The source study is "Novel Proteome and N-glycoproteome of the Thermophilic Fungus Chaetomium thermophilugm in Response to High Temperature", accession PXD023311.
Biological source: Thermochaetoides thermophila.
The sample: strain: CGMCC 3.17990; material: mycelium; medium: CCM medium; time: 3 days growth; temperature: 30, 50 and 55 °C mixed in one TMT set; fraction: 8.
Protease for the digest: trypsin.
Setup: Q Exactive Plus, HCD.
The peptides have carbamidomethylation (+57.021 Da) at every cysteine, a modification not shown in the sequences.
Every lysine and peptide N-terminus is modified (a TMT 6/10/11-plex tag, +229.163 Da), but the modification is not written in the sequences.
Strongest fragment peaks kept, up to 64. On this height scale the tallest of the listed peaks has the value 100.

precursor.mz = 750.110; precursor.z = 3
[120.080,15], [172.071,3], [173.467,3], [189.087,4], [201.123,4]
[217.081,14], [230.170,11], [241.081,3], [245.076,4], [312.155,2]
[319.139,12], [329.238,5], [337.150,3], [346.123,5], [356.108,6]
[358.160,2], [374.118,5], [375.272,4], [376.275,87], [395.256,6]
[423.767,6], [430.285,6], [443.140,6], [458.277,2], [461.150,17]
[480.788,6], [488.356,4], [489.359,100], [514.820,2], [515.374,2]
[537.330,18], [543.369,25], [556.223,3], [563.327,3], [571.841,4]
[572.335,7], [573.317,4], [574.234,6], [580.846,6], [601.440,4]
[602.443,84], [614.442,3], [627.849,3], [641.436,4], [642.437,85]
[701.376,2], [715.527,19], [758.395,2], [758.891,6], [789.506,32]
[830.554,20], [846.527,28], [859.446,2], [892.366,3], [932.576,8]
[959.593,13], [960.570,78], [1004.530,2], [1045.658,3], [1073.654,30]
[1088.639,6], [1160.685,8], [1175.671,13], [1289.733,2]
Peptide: VTLVFGNISEEDILLK (99%)
Monoisotopic mass: 2247.3132 Da | Explained intensity: 86% | Cleavages seen: 15 of 15 | Protein: NADH-cytochrome b5 reductase (CTHT_0060350, G0SF05) | Species: Chaetomium thermophilum
Annotation: immonium F (120.080), internal GN (172.071), internal SE-CO (189.087), internal IS (201.123), internal SE (217.081), intact tag (230.170), internal ED (245.076), internal FGN (319.139), b_1+ (329.238), internal SEE (346.123), internal EED-H2O (356.108), internal EDI (358.160), internal EED (374.118), y_1+ (376.275), b_2+ (430.285), internal SEED (461.150), y_2+ (489.359), a_3+ (515.374), b_3+ (543.369), y_3+ (602.443), a_4+ (614.442), b_4+ (642.437), y_4+ (715.527), b_5+ (789.506), y_5+ (830.554), b_6+ (846.527), a_7+ (932.576), y_6+ (959.593), b_7+ (960.570), a_8+ (1045.658), b_8+ (1073.654), y_7+ (1088.639), b_9+ (1160.685), y_8+ (1175.671), b_10+ (1289.733)